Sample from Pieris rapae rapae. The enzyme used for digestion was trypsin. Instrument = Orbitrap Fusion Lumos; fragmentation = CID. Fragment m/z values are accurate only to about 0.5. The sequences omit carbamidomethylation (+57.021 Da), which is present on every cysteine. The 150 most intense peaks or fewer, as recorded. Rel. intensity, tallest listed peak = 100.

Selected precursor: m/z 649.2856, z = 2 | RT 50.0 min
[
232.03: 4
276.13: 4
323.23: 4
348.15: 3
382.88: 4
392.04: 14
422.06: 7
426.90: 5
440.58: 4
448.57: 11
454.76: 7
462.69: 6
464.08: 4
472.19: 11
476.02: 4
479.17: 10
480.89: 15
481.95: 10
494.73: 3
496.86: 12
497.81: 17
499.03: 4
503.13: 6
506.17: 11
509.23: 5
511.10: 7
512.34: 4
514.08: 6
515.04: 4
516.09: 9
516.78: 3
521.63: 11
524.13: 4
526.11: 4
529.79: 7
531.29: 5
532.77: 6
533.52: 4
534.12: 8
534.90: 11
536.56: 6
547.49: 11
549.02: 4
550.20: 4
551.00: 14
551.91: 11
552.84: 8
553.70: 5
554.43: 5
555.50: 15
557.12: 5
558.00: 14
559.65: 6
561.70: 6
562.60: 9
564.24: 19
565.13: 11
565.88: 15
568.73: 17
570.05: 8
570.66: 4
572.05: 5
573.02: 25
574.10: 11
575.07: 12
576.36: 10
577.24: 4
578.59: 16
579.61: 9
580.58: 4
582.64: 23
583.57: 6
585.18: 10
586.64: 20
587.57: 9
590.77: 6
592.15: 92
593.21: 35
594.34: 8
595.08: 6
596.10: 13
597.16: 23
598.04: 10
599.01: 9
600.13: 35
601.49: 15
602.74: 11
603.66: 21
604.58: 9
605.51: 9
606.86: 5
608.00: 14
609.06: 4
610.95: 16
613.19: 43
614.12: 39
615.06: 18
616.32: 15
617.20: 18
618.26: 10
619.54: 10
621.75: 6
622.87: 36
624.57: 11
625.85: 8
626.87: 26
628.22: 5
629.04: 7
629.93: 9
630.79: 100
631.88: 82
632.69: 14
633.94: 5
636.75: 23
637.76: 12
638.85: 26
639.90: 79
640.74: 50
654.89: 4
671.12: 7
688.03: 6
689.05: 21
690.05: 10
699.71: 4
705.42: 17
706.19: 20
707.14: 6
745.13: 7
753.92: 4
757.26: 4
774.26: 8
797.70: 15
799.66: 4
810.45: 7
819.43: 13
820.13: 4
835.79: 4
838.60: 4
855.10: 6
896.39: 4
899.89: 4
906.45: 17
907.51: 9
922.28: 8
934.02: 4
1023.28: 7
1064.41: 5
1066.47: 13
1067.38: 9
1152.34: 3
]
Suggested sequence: CACSNIPFGGSK
Assignment confidence: probable, 90%
Not ruled out: nothing close
Molecular formula: C53H84N16O18S2
Monoisotopic mass: 1296.5591 Da
Matched intensity: 17%
Backbone bonds with an ion: 7 of 11
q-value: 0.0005
Residues whose order the peaks leave open: C1-A2, P7-F8, S11-K12
Labelled peaks:
m/z 348.15: y4
m/z 592.15: y6
m/z 705.42: y7
m/z 819.43: y8
m/z 906.45: y9
m/z 1066.47: y10
m/z 232.03: b2
m/z 392.04: b3
m/z 479.17: b4
m/z 706.19: b6
m/z 1064.41: b10
m/z 575.07: b5-H2O
m/z 639.90: precursor-H2O^2
m/z 707.14: b6 iso1
m/z 907.51: y9 iso1
m/z 1067.38: y10 iso1